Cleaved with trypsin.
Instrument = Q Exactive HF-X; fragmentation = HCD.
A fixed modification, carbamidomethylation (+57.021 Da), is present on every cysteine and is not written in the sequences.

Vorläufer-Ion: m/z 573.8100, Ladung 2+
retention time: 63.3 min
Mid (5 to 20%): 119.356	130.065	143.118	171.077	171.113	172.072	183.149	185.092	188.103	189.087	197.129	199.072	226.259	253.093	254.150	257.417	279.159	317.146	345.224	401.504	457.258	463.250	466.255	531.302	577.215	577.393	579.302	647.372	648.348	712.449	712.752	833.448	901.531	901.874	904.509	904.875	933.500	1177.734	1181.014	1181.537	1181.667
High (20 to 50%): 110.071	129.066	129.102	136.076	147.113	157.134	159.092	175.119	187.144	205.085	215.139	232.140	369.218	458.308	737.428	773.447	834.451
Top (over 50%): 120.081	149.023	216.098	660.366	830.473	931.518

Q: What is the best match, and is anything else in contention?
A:
1. TNTGLSDIIGR - 99%

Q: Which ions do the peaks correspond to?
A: 175.119 -> y1; 232.140 -> y2; 345.224 -> y3; 458.308 -> y4; 660.366 -> y6; 773.447 -> y7; 830.473 -> y8; 931.518 -> y9; 216.098 -> b2; 317.146 -> b3; 457.258 -> y9-H2O^2+; 199.072 -> b2-NH3; 188.103 -> a2

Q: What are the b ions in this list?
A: b2 and b3.

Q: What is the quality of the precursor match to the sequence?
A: The m/z should be 573.8093 in theory, so the error is +1.2 ppm.

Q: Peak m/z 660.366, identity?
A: The ion y6 accounts for m/z 660.366: the last 6 residues (SDIIGR), charge 1+.

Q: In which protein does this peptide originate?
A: Phospholipid-transporting ATPase (A0A0F7SG86), residues 939 to 949.